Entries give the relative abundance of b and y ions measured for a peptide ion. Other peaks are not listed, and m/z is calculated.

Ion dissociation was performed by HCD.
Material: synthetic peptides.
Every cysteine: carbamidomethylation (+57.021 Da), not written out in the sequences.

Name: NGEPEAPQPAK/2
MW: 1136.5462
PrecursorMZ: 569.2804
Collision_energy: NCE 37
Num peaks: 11
147.1128 10 y1
172.0717 52 b2
218.1499 4 y2
301.1143 61 b3
315.2027 76 y3
419.2269 28 y8 2+
443.2613 3 y4
540.3140 60 y5
611.3511 38 y6
740.3937 16 y7
837.4465 100 y8

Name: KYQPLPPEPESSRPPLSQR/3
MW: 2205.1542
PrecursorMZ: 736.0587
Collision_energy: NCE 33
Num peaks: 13
175.1190 6 y1
292.1656 4 b2
420.2242 13 b3
514.2858 4 y9 2+
627.3335 25 y11 2+
630.3610 4 b5
697.3992 7 y6
740.3812 12 y13 2+
788.9075 78 y14 2+
845.4496 11 y15 2+
893.9760 100 y16 2+
958.0052 6 y17 2+
1039.5369 14 y18 2+

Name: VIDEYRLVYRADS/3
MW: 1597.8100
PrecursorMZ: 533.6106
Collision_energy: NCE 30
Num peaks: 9
106.0499 1 y1
213.1598 5 b2
221.0768 1 y2
571.8013 9 y9 2+
611.2784 2 y5
636.3226 12 y10 2+
693.8361 100 y11 2+
750.3781 33 y12 2+
823.4308 1 y7

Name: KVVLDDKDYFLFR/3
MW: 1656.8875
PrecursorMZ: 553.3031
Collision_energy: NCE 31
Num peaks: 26
175.1190 59 y1
228.1707 12 b2
291.6736 4 y4 2+
322.1874 24 y2
327.2391 10 b3
435.2714 49 y3
440.3231 4 b4
457.2531 14 b8 2+
494.7662 20 y7 2+
538.7848 8 b9 2+
552.2797 57 y8 2+
555.3501 20 b5
582.3398 73 y4
609.7931 29 y9 2+
612.3190 4 b10 2+
666.3351 67 y10 2+
670.3770 16 b6
715.8694 100 y11 2+
745.4032 80 y5
765.4036 53 y12 2+
798.4720 4 b7
860.4301 78 y6
988.5251 10 y7
1103.5520 8 y8
1218.5790 14 y9
1331.6631 8 y10

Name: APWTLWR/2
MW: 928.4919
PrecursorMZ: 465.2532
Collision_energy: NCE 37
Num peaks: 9
169.0972 17 b2
175.1190 29 y1
355.1765 1 b3
361.1983 13 y2
429.7347 7 y6 2+
474.2823 21 y3
575.3300 93 y4
761.4093 100 y5
858.4621 8 y6

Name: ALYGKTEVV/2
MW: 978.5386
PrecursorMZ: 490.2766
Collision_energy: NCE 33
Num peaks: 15
118.0863 81 y1
185.1284 100 b2
217.1547 23 y2
316.6843 1 y6 2+
346.1973 2 y3
348.1918 5 b3
405.2133 5 b4
447.2449 6 y4
533.3082 8 b5
575.3399 20 y5
632.3614 70 y6
634.3559 9 b6
763.3985 43 b7
795.4247 96 y7
862.4669 11 b8

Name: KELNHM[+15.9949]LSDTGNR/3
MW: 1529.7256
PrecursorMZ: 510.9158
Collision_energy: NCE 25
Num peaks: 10
385.1867 100 b6 2+
441.7287 67 b7 2+
447.2310 33 y4
455.2084 33 y8 2+
485.2448 33 b8 2+
562.2579 33 y5
637.3013 33 y11 2+
649.2900 67 y6
701.8226 100 y12 2+
762.3741 33 y7